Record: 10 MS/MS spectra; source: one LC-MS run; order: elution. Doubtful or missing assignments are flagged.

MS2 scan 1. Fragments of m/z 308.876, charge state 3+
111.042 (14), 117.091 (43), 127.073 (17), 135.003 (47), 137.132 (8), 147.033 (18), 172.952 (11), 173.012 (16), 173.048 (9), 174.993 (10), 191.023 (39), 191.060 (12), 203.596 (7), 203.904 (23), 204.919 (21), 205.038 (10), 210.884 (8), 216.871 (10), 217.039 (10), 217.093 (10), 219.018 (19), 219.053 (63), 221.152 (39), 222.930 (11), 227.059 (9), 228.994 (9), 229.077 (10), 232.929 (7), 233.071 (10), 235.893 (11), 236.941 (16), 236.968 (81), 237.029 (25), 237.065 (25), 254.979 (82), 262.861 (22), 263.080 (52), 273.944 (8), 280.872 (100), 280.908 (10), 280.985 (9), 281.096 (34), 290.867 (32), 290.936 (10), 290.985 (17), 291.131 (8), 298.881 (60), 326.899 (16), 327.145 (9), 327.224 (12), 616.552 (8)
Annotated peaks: none made
Call: unknown

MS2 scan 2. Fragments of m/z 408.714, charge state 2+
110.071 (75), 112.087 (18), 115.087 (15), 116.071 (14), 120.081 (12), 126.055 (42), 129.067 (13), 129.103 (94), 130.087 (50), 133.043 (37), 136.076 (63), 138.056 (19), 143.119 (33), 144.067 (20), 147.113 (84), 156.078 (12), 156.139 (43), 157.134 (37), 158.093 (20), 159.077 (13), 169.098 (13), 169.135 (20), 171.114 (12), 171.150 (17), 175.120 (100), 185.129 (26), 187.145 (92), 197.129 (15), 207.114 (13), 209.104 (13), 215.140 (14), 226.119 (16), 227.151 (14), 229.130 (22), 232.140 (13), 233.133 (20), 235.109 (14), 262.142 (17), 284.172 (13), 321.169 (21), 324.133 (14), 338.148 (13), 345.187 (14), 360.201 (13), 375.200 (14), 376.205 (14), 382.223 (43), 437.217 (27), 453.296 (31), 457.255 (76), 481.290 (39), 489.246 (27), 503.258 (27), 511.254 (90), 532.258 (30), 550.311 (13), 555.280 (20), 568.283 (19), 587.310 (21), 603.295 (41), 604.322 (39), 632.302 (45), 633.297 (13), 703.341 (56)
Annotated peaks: 175.120 y1, 375.200 y3, 503.258 y4, 632.302 y5, 703.341 y6, 185.129 b2, 158.093 y1-NH3, 157.134 a2, 112.087 immonium R-NH3
Call: LAEQAER
Assignment confidence: 80%

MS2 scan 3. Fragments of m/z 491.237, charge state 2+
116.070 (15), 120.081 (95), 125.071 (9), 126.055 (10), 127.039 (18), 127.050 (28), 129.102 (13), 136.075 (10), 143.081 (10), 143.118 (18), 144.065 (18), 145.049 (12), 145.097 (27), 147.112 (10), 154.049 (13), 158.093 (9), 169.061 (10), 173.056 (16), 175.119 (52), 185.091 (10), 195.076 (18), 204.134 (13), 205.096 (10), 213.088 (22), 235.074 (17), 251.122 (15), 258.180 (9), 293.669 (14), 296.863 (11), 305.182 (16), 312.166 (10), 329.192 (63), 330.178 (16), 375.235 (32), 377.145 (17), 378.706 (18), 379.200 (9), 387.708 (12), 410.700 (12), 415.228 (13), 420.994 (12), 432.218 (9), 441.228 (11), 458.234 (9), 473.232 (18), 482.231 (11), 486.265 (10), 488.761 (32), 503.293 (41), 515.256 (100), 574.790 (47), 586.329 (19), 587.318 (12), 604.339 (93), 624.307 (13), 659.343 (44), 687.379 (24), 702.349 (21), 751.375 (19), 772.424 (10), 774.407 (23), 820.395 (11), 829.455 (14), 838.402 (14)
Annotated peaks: 175.119 y1, 375.235 y3, 503.293 y4, 604.339 y5, 751.375 y6, 838.402 y7, 144.065 b1, 158.093 y1-NH3, 486.265 y4-NH3, 586.329 y5-H2O, 587.318 y5-NH3, 293.669 y5-H2O++, 687.379 y6-CH4SO, 774.407 y7-CH4SO, 820.395 y7-H2O, 410.700 y7-H2O++, 213.088 b2-H2O, 116.070 a1, 482.231 prec-H2O++, 377.145 int. M(+15.99)TQ
Call: (+42.01)-TSM(+15.99)TQSLR
Assignment confidence: 99%
Intensity explained: 34%

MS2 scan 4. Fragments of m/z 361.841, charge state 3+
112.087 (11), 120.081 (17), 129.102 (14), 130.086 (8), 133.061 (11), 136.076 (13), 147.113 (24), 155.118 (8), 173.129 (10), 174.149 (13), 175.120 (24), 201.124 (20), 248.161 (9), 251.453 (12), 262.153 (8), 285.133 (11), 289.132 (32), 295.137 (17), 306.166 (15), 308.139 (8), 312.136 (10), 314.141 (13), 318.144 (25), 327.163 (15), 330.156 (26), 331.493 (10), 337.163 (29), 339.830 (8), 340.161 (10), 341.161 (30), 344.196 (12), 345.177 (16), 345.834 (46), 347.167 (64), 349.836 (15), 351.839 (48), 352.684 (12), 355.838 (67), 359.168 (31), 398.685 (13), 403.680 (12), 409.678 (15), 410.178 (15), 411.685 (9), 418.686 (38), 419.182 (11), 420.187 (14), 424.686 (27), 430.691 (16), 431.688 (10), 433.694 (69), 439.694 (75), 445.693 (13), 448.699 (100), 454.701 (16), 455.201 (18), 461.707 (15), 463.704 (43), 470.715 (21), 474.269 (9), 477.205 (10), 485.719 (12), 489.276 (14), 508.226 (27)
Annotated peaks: none made
Call: no confident match

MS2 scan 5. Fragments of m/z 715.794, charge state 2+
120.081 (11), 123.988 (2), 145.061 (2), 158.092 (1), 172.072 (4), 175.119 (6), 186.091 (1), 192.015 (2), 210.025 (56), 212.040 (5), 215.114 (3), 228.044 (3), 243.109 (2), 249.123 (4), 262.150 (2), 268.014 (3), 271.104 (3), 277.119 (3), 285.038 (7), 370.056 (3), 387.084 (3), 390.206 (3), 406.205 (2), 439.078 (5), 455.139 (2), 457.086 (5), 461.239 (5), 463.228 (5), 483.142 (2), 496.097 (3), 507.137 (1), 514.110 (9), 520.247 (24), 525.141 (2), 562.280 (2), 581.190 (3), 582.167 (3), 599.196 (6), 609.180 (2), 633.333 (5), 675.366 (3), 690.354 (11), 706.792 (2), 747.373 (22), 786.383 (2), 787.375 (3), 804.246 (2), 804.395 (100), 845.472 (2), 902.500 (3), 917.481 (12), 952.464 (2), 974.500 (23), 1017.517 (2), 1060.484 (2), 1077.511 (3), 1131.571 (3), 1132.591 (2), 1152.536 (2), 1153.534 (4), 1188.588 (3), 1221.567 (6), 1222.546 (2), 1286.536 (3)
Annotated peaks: none made
Call: no reliable match

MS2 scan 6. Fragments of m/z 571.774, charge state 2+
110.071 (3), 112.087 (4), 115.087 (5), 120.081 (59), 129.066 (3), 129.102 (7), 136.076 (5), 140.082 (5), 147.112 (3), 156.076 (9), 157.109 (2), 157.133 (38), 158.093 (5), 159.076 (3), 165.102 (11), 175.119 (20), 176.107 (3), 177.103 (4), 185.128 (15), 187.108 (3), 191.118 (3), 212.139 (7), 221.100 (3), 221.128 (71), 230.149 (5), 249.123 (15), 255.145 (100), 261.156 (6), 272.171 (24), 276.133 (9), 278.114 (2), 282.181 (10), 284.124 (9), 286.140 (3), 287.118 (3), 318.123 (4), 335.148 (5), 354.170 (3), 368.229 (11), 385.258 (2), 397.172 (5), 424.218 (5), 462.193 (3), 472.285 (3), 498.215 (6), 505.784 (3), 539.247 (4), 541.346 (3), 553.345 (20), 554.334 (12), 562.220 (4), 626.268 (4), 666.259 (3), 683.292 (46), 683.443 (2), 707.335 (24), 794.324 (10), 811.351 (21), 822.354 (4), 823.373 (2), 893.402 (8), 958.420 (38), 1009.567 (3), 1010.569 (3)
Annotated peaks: 175.119 y1, 335.148 y2, 498.215 y3, 626.268 y4, 683.292 y5, 811.351 y6, 958.420 y7, 185.128 b2, 157.109 y1-H2O, 158.093 y1-NH3, 318.123 y2-NH3, 666.259 y5-NH3, 794.324 y6-NH3, 157.133 a2, 112.087 immonium R-NH3, 120.081 immonium F, 136.076 immonium Y
Call: AIFQGQYC(+57.02)R
Assignment confidence: 99%
Intensity explained: 39%

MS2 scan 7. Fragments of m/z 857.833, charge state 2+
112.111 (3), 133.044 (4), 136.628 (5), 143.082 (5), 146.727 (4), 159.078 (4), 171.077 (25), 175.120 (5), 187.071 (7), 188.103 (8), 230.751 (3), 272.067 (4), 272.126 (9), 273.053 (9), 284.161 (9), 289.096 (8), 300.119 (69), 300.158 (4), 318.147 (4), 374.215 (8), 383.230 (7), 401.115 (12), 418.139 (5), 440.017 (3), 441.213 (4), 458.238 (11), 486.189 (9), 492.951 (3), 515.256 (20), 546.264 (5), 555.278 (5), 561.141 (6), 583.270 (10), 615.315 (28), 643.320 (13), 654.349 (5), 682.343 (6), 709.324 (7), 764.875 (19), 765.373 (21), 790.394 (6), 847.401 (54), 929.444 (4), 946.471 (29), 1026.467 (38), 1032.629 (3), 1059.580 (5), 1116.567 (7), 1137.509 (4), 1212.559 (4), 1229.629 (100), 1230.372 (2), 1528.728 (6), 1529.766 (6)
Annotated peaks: none made
Call: unassigned

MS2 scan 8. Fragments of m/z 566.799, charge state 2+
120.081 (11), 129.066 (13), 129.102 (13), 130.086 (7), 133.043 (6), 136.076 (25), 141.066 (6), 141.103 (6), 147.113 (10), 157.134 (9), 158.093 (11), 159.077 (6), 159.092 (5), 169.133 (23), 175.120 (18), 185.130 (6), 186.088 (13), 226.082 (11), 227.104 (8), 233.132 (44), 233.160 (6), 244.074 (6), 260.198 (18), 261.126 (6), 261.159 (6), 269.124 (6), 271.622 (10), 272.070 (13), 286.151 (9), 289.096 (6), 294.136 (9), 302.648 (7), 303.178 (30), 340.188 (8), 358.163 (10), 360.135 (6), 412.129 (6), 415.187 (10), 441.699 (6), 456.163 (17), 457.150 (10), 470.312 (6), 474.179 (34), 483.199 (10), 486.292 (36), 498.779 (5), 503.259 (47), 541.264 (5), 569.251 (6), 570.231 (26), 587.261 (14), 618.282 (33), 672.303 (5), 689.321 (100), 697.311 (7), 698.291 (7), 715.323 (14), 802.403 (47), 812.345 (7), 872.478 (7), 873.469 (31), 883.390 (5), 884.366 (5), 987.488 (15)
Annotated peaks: none made
Call: no confident match

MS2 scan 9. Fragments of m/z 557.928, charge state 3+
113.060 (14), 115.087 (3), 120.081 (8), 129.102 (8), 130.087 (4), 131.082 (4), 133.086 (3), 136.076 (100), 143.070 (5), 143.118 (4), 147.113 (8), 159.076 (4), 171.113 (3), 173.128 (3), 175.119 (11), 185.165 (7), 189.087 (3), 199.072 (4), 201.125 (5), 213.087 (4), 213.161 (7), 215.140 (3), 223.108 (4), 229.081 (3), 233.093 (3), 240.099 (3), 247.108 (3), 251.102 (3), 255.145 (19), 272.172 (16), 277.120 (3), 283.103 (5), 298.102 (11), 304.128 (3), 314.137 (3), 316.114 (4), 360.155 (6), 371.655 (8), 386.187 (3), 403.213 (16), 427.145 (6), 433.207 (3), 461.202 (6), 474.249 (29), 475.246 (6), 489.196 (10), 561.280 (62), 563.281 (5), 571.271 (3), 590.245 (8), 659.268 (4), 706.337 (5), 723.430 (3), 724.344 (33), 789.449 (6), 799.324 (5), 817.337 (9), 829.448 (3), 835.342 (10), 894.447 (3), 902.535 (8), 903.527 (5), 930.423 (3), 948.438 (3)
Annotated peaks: 175.119 y1, 272.172 y2, 403.213 y3, 474.249 y4, 561.280 y5, 724.344 y6, 894.447 y8, 314.137 b3, 461.202 b4, 590.245 b5, 835.342 b8, 948.438 b9, 255.145 y2-NH3, 386.187 y3-NH3, 706.337 y6-H2O, 659.268 b6-H2O, 817.337 b8-H2O, 930.423 b9-H2O, 171.113 a2, 433.207 a4, 131.082 int. TG-CO, 159.076 int. TG, 189.087 int. ST, 213.087 int. PD, 223.108 int. YS-CO, 233.093 int. YS-H2O, 251.102 int. YS, 277.120 int. FE, 360.155 int. PDF, 489.196 int. PDFE, 120.081 immonium F, 136.076 immonium Y
Call: TPDFESTGLYSAMPR
Assignment confidence: 99%
Intensity explained: 70%

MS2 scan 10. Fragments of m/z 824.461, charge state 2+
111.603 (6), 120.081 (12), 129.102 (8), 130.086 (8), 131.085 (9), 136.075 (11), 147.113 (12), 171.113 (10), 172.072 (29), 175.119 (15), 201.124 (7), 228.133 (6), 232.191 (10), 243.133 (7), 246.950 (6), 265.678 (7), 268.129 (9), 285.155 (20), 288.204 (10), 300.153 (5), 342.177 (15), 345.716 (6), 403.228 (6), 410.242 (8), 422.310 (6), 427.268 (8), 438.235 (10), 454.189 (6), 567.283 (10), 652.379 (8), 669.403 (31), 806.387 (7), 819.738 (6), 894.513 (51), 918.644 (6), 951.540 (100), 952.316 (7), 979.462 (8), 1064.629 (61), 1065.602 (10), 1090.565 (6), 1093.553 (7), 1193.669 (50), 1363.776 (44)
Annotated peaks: 175.119 y1, 288.204 y2, 669.403 y6, 894.513 y8, 951.540 y9, 1064.629 y10, 1193.669 y11, 1363.776 y13, 172.072 b2, 285.155 b3, 342.177 b4, 427.268 y4-NH3, 652.379 y6-NH3, 268.129 b3-NH3, 438.235 b5-NH3, 567.283 b6-NH3, 171.113 int. GL, 228.133 int. GLG, 243.133 int. LE
Call: NGLGLELGPQPQGVLR
Assignment confidence: 99%
Intensity explained: 72%

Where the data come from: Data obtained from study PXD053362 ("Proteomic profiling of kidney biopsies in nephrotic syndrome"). Source species: Homo sapiens. Kidney biopsies from children and adults with idiopathic nephrotic syndrome, classified as minimal change disease or focal segmental glomerulosclerosis across three age groups, were laser-microdissected into glomeruli and tubulointerstitium and analysed by label-free proteomics. The aim was to find proteomic patterns related to histological pattern and age. Sample details: material: laser-microdissected kidney biopsy tissue (FFPE); clinical group: idiopathic nephrotic syndrome. Peptides were produced with trypsin as the protease. Measured on Orbitrap Exploris 480 (HCD).